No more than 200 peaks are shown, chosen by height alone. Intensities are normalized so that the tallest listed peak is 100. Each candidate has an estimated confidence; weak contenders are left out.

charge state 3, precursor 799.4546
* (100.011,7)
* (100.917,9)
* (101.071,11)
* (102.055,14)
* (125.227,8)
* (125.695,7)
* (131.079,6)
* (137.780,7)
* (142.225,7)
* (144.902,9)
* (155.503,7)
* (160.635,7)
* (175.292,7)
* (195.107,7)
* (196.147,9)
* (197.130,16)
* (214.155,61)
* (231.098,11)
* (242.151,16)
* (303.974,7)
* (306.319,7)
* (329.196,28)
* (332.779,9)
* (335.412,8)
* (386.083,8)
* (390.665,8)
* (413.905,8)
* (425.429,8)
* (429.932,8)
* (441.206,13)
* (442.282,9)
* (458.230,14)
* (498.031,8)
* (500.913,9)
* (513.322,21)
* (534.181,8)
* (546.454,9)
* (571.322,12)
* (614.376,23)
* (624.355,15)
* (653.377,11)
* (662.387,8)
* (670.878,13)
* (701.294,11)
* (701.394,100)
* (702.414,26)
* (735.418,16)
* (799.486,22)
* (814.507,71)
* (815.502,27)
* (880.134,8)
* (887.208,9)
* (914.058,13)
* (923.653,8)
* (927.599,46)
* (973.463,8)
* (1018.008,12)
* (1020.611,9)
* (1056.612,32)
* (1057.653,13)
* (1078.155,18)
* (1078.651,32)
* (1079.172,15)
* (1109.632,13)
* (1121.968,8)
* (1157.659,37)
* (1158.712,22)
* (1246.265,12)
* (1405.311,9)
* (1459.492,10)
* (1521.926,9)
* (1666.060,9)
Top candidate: QIDTLAGKLDALTELLSTALGPR - 0.90
Chemical formula: C105H182N28O35
Matched intensity: 36%
Backbone bonds with an ion: 10 of 22
Source protein: Intermediate conductance calcium-activated potassium channel protein 4 (KCNN4, O15554)
Location: 395-417
Protein's organism: Homo sapiens
Observed mass: 2395.342 Da
Order not fixed by the main ion series: Q1-I2, L5-L12, E14-L16, G21-R23
Assigned peaks: 329.196 [y3]; 442.282 [y4]; 513.322 [y5]; 614.376 [y6]; 701.394 [y7]; 1056.612 [y10]; 1157.659 [y11]; 1020.611 [y20²⁺]; 242.151 [b2]; 458.230 [b4]; 670.878 [b13²⁺]; 662.387 [y13-H2O²⁺]; 441.206 [b4-NH3]; 101.071 [a1]; 214.155 [a2]; 102.055 [immonium E]

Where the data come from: The sample was prepared from Homo sapiens. The enzyme used for digestion was trypsin. Spectra were acquired by HCD fragmentation.